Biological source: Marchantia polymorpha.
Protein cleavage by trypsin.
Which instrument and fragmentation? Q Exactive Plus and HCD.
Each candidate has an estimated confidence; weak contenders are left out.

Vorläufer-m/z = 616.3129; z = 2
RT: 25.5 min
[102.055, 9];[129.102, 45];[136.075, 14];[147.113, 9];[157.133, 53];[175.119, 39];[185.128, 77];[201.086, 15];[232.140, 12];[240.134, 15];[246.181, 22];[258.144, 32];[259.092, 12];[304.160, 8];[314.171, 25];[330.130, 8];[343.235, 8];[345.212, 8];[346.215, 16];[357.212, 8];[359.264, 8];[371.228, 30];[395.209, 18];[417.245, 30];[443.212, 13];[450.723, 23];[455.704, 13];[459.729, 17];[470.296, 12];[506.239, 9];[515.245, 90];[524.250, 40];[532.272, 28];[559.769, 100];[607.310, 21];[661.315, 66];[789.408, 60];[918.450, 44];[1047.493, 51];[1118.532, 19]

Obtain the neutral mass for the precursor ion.
1230.611 Da, found by subtracting 1.00728 from the m/z and multiplying the difference by 2.

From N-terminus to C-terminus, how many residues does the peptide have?
10 residues long.

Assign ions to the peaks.
559.77: y9²⁺; 515.25: y4-NH3; 185.13: b2; 661.32: y5; 789.41: y6; 157.13: a2; 1047.49: y8; 918.45: y7; 524.25: y8²⁺; 175.12: y1; 258.14: internal EK; 417.25: y3; 532.27: y4; 314.17: b3; 450.72: y7-H2O²⁺; 607.31: prec-H2O²⁺; 1118.53: y9; 395.21: y6²⁺; 459.73: y7²⁺; 201.09: internal AE; 240.13: internal EK-H2O; 443.21: b4; 259.09: internal EE; 102.06: E immonium; 304.16: y2; 330.13: internal AEE

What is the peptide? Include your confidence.
LAEEKEDLER (prob. 99%)

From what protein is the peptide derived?
Uncharacterized protein (AXG93_4751s1330, A0A176VHF4), residues 548 to 557.

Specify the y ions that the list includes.
y1, y2, y3, y4, y5, y6, y7, y8 and y9.